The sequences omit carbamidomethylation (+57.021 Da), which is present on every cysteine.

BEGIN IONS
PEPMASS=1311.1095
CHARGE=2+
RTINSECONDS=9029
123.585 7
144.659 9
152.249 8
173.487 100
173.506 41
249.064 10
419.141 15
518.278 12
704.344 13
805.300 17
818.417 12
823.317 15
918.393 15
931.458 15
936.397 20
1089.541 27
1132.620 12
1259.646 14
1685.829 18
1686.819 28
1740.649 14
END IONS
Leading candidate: SESDFEQLPDDVAVSANIADIEEK
Conf.: 0.90
Precursor error: +0.6 ppm | Explained intensity: 50% | Cleavages seen: 8 of 23 | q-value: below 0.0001 | Protein match: Neutrophil cytosol factor 4 (Ncf4, P97369) | Location: 9-32 | Measured neutral mass: 2620.204 Da
Marked peaks: 1686.819 [y16 iso1], 1089.541 [y10], 936.397 [b8], 1685.829 [y16], 805.300 [b7-H2O], 931.458 [y8], 918.393 [b8-H2O], 419.141 [b4], 823.317 [b7], 1259.646 [y12], 704.344 [y6], 518.278 [y4]

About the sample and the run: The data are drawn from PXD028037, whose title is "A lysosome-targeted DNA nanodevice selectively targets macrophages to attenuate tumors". The analysed material came from Mus musculus. The protease used was trypsin. Precursors were fragmented using HCD; instrument: Orbitrap Fusion Lumos.